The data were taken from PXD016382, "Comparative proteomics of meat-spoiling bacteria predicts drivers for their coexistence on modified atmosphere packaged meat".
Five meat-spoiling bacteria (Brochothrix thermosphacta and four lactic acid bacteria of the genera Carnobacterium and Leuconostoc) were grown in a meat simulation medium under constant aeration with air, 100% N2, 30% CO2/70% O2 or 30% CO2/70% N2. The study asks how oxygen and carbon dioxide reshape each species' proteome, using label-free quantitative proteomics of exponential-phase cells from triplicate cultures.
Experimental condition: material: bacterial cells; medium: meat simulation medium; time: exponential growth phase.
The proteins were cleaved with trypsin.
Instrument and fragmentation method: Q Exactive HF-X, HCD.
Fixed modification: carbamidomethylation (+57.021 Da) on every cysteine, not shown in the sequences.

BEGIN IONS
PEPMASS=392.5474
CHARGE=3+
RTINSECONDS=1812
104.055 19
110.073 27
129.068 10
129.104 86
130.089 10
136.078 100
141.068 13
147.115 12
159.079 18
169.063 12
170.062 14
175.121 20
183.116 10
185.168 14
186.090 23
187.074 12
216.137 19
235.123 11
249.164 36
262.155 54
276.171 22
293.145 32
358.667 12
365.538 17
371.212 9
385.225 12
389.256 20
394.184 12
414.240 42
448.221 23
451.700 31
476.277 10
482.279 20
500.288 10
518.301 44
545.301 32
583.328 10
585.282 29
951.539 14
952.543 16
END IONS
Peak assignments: 175.121 [y1+], 276.171 [y2+], 389.256 [y3+], 518.301 [y4+], 414.240 [b4+], 500.288 [y4-H2O+], 371.212 [p-CH4SO+++], 104.055 [imm(M)]
Likeliest peptide: KLDGPM[Oxidation]EITR, 0.99
PTMs: oxidation on M6; Molecular formula: C49H86N14O17S; Theoretical neutral mass: 1174.6016 Da; Precursor mass error: +15.9 ppm; Bonds covered: 5 of 9; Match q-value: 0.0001; From protein: asparagine synthase (glutamine-hydrolyzing) (asnB, A0AAW8RFJ6); Position in protein: 213-222; Taxon: Carnobacterium divergens; Neutral mass: 1174.620 Da; Residues whose order the peaks leave open: K1-G4, P5-M6
Probable co-eluting peptide: GQVLSKPGTITPHTK/4 at m/z 391.73, with 147.115 [y1+], 186.090 [b2+], 385.225 [y3+], 482.279 [y4+], 583.328 [y5+], 951.539 [y9+]